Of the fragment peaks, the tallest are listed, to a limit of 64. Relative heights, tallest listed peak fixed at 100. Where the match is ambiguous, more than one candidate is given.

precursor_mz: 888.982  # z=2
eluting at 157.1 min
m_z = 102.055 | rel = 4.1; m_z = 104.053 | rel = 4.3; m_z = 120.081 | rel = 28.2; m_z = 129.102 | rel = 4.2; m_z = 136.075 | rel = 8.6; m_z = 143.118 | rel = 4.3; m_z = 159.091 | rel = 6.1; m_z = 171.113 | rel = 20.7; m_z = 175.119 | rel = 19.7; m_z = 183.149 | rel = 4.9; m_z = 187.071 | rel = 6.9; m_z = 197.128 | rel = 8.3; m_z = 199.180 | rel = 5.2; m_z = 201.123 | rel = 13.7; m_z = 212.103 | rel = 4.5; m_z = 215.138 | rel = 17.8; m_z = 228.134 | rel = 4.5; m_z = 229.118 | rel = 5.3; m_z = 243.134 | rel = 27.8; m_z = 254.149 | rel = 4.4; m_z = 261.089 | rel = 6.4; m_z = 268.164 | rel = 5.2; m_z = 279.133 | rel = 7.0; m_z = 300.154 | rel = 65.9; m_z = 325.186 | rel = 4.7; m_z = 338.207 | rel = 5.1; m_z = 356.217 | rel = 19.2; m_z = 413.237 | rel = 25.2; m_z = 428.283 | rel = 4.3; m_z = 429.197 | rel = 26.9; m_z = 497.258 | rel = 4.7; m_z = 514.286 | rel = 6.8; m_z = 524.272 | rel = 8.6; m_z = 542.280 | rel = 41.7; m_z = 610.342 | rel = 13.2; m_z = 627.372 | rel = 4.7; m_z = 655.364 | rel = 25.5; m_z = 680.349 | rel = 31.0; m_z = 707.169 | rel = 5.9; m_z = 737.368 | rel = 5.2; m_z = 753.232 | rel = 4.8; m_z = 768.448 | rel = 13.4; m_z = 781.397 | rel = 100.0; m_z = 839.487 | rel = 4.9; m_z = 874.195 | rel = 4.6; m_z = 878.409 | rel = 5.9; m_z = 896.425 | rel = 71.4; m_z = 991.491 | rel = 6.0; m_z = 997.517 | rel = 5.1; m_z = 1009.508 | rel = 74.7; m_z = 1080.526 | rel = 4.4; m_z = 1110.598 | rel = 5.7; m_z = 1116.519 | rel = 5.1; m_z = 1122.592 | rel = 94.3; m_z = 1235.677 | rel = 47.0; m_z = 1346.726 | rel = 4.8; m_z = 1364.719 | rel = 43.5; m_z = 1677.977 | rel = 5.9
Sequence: IGELEILLDTPNFFR
Assignment confidence: secure
Modified residues: none; Chemical formula: C83H129N19O24; Matched intensity: 85%
Identified fragments: E immonium = 102.055, F immonium = 120.081, a(2) = 143.118, b(2) = 171.113, y(1) = 175.119, internal-GE = 187.071, internal-LD-CO = 201.123, internal-PN = 212.103, internal-EL-CO = 215.138, internal-LD = 229.118, internal-EL = 243.134, b(3) = 300.154, internal-LEI-H2O = 338.207, internal-LEI = 356.217, b(4) = 413.237, internal-GELE = 429.197, a(5) = 514.286, b(5)-H2O = 524.272, b(5) = 542.280, a(6) = 627.372, b(6) = 655.364, y(5) = 680.349, b(7) = 768.448, y(6) = 781.397, y(7)-H2O = 878.409, y(7) = 896.425, y(8)-H2O = 991.491, y(8) = 1009.508, y(9) = 1122.592, y(10) = 1235.677, y(11) = 1364.719

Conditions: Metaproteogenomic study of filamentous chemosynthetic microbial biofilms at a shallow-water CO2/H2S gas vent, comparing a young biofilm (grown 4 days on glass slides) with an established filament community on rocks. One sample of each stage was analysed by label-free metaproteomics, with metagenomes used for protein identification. Sample details: organism: microbial mat metagenome (Epsilon- and Gammaproteobacteria); material: filamentous microbial biofilm; setting: shallow-water marine gas vent, about 3 m depth; extract: total protein, Laemmli buffer and urea, in-gel trypsin digest; method: label-free nanoLC-MS/MS, C18, Q Exactive HF, data-dependent acquisition. Enzyme used for proteolysis: trypsin.